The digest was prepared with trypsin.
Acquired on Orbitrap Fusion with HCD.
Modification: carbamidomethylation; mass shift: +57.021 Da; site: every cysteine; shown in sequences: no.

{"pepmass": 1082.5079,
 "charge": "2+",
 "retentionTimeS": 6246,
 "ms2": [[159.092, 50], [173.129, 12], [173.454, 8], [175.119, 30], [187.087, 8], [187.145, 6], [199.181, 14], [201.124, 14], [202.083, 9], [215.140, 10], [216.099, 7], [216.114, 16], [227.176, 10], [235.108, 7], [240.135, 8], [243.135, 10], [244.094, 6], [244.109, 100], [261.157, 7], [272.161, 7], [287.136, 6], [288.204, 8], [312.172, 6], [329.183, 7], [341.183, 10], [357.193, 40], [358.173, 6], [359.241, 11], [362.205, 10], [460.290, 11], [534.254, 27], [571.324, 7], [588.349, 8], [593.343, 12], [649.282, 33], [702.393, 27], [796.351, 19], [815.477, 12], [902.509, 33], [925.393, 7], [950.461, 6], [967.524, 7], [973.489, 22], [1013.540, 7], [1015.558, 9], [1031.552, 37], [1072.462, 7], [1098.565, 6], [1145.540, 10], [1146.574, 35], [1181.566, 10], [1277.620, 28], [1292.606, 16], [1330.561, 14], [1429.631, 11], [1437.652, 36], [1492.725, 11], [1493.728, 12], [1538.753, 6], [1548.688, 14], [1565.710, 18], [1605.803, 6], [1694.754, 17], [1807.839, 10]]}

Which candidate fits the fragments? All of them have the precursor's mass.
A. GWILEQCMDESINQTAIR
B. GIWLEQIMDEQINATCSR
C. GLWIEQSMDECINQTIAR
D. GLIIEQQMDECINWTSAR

A

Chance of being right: 0.99
Assignments: 159.092 imm. W, 173.129 internal SI-CO, 175.119 y1, 199.181 internal IL-CO, 201.124 internal SI, 215.140 internal LE-CO, 216.114 a2, 227.176 internal IL, 243.135 internal LE, 244.109 b2, 288.204 y2, 357.193 b3, 359.241 y3, 460.290 y4, 571.324 y5-NH3, 588.349 y5, 702.393 y6, 815.477 y7, 902.509 y8, 1013.540 y9-H2O, 1031.552 y9, 1146.574 y10, 1277.620 y11, 1437.652 y12, 1548.688 y13-NH3, 1565.710 y13, 1694.754 y14, 1807.839 y15